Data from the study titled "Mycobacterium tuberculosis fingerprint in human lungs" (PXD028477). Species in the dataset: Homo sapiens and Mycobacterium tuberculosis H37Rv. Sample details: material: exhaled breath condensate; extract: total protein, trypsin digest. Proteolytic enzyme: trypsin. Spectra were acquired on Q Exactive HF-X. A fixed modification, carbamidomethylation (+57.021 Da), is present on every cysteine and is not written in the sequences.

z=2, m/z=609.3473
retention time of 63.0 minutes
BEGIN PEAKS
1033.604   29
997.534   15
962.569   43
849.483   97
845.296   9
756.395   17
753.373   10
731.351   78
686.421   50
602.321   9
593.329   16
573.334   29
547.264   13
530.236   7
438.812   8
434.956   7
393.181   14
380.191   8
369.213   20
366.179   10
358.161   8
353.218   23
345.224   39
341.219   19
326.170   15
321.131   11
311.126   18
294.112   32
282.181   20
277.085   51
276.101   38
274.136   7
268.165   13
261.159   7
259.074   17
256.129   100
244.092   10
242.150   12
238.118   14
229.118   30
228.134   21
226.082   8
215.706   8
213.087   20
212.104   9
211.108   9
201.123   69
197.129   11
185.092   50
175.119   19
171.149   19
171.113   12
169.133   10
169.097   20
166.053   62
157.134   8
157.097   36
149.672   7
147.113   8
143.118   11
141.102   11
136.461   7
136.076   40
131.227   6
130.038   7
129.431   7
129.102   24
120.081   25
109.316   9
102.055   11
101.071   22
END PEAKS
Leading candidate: SPALYLLDGLR
How sure: 99%
Formula: C56H92N14O16
Theoretical neutral mass: 1216.6816 Da
Precursor mass error: -1.3 ppm
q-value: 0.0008
Protein match: Diacylglycerol acyltransferase/mycolyltransferase Ag85A (fbpA, P9WQP3)
Position in protein: 76-86
Measured neutral mass: 1216.680 Da
What each peak is:
256.13 b3
849.48 y7
686.42 y6
185.09 b2
962.57 y8
136.08 imm(Y)
345.22 y3
157.10 a2
1033.60 y9
573.33 y5
228.13 a3
369.21 b4
282.18 PAL internal
175.12 y1
341.22 a4
238.12 b3-H2O